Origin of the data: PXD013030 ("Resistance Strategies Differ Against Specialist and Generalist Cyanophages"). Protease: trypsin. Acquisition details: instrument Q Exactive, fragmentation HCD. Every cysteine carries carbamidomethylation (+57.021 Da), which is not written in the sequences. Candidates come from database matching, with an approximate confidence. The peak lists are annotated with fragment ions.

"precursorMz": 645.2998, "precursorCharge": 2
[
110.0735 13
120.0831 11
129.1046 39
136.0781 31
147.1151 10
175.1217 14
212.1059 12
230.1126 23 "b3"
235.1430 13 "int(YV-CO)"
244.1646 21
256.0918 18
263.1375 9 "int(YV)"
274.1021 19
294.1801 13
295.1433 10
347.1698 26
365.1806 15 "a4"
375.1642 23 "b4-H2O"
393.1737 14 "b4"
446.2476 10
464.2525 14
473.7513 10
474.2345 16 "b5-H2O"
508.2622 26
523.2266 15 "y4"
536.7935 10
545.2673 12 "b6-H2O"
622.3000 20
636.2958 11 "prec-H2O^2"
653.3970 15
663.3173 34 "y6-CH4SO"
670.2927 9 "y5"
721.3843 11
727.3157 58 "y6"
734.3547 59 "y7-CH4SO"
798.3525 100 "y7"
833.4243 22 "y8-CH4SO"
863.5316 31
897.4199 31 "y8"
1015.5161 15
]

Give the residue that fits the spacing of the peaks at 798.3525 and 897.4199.
The spacing comes out at 99.0674. That corresponds to valine (V), residue mass 99.0684.

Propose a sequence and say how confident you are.
AGTYVAGFSNM(ox)R
Match confidence: near certain

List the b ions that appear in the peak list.
b3 and b4.

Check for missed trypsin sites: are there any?
No site was missed.

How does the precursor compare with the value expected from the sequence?
The theoretical value, m/z 645.3008, yields a relative error of -1.5 ppm.